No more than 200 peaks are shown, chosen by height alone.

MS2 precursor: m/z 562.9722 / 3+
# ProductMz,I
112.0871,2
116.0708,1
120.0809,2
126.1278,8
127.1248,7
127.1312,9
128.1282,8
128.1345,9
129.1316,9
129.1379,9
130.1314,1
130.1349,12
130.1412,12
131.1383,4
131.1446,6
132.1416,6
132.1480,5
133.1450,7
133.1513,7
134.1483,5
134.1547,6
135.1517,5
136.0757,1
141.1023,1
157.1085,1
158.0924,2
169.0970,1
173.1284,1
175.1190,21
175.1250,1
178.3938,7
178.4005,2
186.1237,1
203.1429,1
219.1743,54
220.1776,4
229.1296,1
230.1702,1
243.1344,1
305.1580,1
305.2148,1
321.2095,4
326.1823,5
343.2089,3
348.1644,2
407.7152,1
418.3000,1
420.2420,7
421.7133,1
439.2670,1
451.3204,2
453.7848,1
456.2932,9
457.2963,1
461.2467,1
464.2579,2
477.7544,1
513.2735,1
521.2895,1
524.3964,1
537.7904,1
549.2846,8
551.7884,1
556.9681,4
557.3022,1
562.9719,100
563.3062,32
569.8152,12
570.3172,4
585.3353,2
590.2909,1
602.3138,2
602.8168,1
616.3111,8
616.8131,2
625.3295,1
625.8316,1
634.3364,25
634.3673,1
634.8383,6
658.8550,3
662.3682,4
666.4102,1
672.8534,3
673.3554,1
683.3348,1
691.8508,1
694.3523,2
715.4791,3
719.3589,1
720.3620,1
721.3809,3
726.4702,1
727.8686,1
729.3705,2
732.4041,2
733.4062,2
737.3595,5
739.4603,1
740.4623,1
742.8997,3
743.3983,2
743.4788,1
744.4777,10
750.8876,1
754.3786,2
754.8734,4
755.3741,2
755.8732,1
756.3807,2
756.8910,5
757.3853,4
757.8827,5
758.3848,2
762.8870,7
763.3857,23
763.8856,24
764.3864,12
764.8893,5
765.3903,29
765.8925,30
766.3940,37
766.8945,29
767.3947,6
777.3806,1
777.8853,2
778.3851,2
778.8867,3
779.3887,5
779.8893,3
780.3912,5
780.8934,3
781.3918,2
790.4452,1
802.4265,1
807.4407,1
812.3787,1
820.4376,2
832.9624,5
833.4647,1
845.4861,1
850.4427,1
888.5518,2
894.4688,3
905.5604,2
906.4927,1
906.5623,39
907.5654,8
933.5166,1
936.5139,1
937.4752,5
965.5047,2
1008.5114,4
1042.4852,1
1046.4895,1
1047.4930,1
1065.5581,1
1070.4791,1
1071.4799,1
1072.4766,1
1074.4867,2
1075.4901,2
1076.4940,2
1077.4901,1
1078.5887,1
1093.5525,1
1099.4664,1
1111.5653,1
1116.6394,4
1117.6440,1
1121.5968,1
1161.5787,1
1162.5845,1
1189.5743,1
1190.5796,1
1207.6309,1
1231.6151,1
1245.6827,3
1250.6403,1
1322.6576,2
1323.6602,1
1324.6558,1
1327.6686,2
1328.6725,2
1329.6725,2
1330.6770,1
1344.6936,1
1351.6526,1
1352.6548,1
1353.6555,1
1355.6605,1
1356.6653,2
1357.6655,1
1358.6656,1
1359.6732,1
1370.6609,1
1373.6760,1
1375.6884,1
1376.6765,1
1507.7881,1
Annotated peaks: 175.1190 = y1; 343.2089 = y3; 456.2932 = y4; 754.3786 = y6; 477.7544 = y8(2+); 513.2735 = y9(2+); 569.8152 = y10(2+); 634.3364 = y11(2+); 420.2420 = b1; 549.2846 = b2; 662.3682 = b3; 820.4376 = b5; 933.5166 = b6; 1231.6151 = b8; 1344.6936 = b9; 157.1085 = y1-18; 158.0924 = y1-17; 229.1296 = y2-17; 326.1823 = y3-17; 439.2670 = y4-17; 590.2909 = y5-17; 737.3595 = y6-17; 850.4427 = y7-17; 937.4752 = y8-17; 1008.5114 = y9-17; 1121.5968 = y10-17; 1250.6403 = y11-17; 625.3295 = y11-18(2+); 802.4265 = b5-18; 521.2895 = a2; 634.3673 = a3; 556.9681 = parent-18(3+); 562.9719 = parent(3+); 112.0871 = imm. R-17; 120.0809 = imm. F; 305.2148 = intact tag; 126.1278 = reporter ion; 127.1248 = reporter ion; 127.1312 = reporter ion; 128.1282 = reporter ion; 128.1345 = reporter ion; 129.1316 = reporter ion; 129.1379 = reporter ion; 130.1314 = reporter ion; 130.1349 = reporter ion; 130.1412 = reporter ion; 131.1383 = reporter ion; 131.1446 = reporter ion; 132.1416 = reporter ion; 132.1480 = reporter ion; 133.1450 = reporter ion; 133.1513 = reporter ion; 134.1483 = reporter ion; 134.1547 = reporter ion; 135.1517 = reporter ion; 457.2963 = y4 isotope; 557.3022 = parent-18(3+) isotope; 563.3062 = parent(3+) isotope; 570.3172 = y10(2+) isotope; 625.8316 = y11-18(2+) isotope; 634.8383 = y11(2+) isotope
Top hit: (tmtpro)-DELASIFELPAR and a sodium ion in place of a proton (+21.982 Da), position not fixed by the fragments
Estimated confidence: 0.90
Runners-up: none in contention
Protein match: Alpha-ketoglutarate dehydrogenase subunit 4, mitochondrial (YMR31, P19955); Location: 92-103; Precursor neutral mass: 1685.895 Da

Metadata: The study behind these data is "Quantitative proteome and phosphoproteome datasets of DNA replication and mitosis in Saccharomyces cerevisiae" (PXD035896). Source organism: Saccharomyces cerevisiae. Experimental condition: strain: W303; material: cells; genotype: wild type; medium: YEPD (yeast extract, peptone, glucose); method: TMT isobaric labelling. Peptides were produced with trypsin as the protease. The method of fragmentation was HCD.